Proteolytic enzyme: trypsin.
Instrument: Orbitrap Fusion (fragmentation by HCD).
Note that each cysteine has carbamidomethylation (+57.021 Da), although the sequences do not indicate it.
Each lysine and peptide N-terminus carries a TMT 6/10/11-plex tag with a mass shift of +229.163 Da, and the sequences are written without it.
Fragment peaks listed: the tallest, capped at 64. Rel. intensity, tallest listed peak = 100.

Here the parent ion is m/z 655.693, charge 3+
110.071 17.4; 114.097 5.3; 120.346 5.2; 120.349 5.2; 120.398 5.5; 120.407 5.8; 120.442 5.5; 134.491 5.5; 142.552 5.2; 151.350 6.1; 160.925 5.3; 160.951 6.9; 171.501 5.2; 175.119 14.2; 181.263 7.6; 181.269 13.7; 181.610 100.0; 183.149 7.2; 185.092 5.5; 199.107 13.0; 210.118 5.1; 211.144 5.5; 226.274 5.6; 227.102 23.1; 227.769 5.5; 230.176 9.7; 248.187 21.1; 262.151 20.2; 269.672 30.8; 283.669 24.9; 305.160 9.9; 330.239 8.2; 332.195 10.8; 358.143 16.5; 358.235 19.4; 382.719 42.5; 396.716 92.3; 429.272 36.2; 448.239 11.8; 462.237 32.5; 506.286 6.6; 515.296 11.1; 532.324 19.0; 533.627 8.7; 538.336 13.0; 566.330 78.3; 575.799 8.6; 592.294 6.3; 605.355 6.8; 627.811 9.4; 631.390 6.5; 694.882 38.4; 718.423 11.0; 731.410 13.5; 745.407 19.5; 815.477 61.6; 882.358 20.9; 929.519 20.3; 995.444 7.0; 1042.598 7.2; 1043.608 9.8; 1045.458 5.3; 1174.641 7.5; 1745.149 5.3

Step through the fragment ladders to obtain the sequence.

The neutral mass is 1964.057 Da for the 3+ precursor at m/z 655.693.

Reading the y ions from the C-terminus, with water plus a proton (19.018) as the start:
y1 175.119: +156.101 = R
y 532.324: +357.205 = a gap (residues unknown)
y 631.390: +99.066 = V
y 718.423: +87.033 = S
y 815.477: +97.054 = P
y 929.519: +114.042 = N
y 1042.598: +113.079 = L/I
Step from the final y ion to the whole peptide (MH+): 922.47 = a gap (residues unknown)

b series, read from the N-terminus, beginning at a proton (1.007):
b1 358.235: +357.228 = Q with the terminal +229.16
b2 429.272: +71.037 = A
b3 566.330: +137.058 = H

Given the precursor mass, the b ion at 566.330 and the y ion at 1042.598 break bonds that are 357.14 apart: a gap (residues unknown)

Putting the steps together: QAH[357.14]LNPSV[357.205]R. This is not a full sequence. Leu and Ile weigh the same, so both are written L.

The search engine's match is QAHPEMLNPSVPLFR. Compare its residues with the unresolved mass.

- PEM: calculated 357.136, observed 357.14
- PLF: calculated 357.205, observed 357.205
Total: 1964.050 Da calculated, 1964.057 Da from the precursor.

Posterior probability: 99%
Fragment ions:
175.119,y(1)
532.324,y(4)
631.390,y(5)
718.423,y(6)
815.477,y(7)
929.519,y(8)
1042.598,y(9)
358.235,b(1)
429.272,b(2)
566.330,b(3)
283.669,b(3)++
332.195,b(4)++
396.716,b(5)++
462.237,b(6)++
575.799,b(8)++
305.160,y(2)-NH3
515.296,y(4)-NH3
330.239,a(1)
538.336,a(3)
183.149,internal PL-CO
185.092,internal PS
199.107,internal PE-CO
211.144,internal PL
227.102,internal PE
358.143,internal PEM
110.071,Imm-H